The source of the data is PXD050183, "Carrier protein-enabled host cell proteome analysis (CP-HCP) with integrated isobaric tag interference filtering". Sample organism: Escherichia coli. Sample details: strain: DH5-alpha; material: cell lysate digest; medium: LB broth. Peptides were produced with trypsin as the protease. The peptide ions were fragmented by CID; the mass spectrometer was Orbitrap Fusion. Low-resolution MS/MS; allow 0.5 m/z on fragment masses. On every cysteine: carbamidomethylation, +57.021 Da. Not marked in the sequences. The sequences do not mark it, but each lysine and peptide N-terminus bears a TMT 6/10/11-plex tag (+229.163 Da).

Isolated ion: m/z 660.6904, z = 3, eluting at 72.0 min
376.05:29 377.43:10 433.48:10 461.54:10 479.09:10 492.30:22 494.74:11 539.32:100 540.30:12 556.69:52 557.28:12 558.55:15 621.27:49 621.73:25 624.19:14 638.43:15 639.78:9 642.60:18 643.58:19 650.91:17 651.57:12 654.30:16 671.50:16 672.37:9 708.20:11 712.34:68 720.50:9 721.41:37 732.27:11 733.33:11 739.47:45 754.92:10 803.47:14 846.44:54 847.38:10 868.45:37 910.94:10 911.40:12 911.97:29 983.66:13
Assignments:
b5 2+ 492.30
y2 539.32
y2 iso1 540.30
b6 2+ 556.69
b7 2+ 621.27
y8 2+ 624.19
y3 638.43
b9-H2O 2+ 712.34
b9 2+ 721.41
y4 739.47
b4 846.44
b4 iso1 847.38
y5 868.45
Likeliest peptide: WWMLHEETVYK
Probability correct: 99%
PTMs: only the fixed ones
Precursor mass error: +5.7 ppm
Explained intensity: 58%
Cleavages seen: 7 of 10
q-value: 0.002
Protein: Acid stress chaperone HdeB (hdeB, P0AET2)
Position in protein: 55-65
Organism: Escherichia coli
Termini: one end was not made by the enzyme
Order not fixed by the main ion series: W1-M3, Y10-K11